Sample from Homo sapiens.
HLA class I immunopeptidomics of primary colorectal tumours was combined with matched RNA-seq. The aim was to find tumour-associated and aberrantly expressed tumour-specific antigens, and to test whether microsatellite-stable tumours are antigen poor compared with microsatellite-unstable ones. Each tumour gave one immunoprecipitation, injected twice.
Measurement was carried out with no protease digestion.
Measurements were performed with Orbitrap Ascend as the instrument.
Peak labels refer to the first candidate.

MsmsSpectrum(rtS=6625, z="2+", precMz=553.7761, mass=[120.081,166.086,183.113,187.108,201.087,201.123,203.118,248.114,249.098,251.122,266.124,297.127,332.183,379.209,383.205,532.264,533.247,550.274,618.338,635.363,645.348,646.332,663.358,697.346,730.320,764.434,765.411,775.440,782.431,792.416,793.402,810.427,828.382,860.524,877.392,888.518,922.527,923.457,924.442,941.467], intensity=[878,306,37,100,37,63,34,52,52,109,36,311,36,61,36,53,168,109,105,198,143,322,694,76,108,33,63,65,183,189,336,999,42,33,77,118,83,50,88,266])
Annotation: 166.086 (y1 +F), 297.127 (y2 +M), 266.124 (b2 +QH), 379.209 (b3 +I), 550.274 (b5 +GN), 663.358 (b6 +I), 332.183 (b6^2+), 810.427 (b7 +F), 941.467 (b8 +M), 248.114 (b2-H2O), 249.098 (b2-NH3), 532.264 (b5-H2O), 533.247 (b5-NH3), 645.348 (b6-H2O), 646.332 (b6-NH3), 792.416 (b7-H2O), 793.402 (b7-NH3), 923.457 (b8-H2O), 924.442 (b8-NH3), 635.363 (a6), 782.431 (a7), 120.081 (immonium F)
Suggested sequence: QHIGNIFMF
Estimated confidence: very strong, 99%
Also possible: -
PTMs: none; Chemical formula: C52H75N13O12S; Calculated monoisotopic mass: 1105.5379 Da; Error: -0.2 ppm; Intensity explained: 82%; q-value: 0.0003; Protein: Thioredoxin-related transmembrane protein 2 (TMX2, Q9Y320); Protein positions: 88-96; Taxon: Homo sapiens; Order not fixed by the main ion series: Q1-H2, G4-N5